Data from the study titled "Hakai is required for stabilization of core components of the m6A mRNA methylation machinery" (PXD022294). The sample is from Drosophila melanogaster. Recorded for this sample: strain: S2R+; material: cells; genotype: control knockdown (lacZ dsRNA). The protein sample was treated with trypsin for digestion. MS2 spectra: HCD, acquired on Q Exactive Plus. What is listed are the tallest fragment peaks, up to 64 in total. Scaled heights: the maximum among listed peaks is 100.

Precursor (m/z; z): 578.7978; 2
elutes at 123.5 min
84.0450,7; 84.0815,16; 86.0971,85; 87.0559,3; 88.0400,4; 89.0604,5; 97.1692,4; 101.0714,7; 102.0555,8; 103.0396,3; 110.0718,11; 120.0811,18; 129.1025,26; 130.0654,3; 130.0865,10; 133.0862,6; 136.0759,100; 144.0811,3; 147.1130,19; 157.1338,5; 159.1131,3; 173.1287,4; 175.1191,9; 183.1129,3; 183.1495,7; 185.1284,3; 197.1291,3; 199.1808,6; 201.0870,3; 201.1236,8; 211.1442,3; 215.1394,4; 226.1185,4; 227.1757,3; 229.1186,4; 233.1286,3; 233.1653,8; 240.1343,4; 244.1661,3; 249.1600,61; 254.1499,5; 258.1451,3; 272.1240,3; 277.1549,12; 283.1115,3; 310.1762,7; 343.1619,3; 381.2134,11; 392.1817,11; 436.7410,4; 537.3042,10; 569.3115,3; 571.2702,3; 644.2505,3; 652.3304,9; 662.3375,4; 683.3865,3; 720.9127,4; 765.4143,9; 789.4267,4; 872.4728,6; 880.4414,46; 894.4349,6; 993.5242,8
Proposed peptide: YLDIN(+0.98)GVAYK - very strong
Chemical formula: C54H81N11O17
Theoretical neutral mass: 1155.5812 Da
Precursor error: -0.1 ppm
From protein: UDP-glucose:glycoprotein glucosyltransferase (Uggt, Q09332)
Position in protein: 700-709
Taxon: Drosophila melanogaster
Precursor neutral mass: 1155.581 Da
Residues whose order the peaks leave open: G6-V7
Annotation: 147.1130 = y1, 310.1762 = y2, 381.2134 = y3, 537.3042 = y5, 652.3304 = y6, 765.4143 = y7, 880.4414 = y8, 993.5242 = y9, 277.1549 = b2, 392.1817 = b3, 129.1025 = y1-H2O, 130.0865 = y1-NH3, 249.1600 = a2, 201.1236 = internal LD-CO, 229.1186 = internal LD, 272.1240 = internal N(+0.98)GV, 343.1619 = internal N(+0.98)GVA, 84.0815 = K-NH3 immonium, 86.0971 = L/I immonium, 88.0400 = D immonium, 136.0759 = Y immonium